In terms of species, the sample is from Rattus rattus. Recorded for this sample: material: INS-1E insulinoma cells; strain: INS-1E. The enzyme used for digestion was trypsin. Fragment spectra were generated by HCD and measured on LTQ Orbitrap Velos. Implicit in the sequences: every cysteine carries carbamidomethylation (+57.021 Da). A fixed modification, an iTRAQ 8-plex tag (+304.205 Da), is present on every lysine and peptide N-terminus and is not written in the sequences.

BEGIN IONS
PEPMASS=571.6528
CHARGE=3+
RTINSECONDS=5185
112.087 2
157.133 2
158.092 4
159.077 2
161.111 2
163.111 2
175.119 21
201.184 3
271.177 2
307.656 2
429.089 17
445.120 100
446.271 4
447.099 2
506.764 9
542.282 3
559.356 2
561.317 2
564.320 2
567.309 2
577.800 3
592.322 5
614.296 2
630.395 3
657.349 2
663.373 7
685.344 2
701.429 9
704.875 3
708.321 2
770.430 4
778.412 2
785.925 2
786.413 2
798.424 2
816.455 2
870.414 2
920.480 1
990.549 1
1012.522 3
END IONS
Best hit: none found
Precursor neutral mass: 1711.937 Da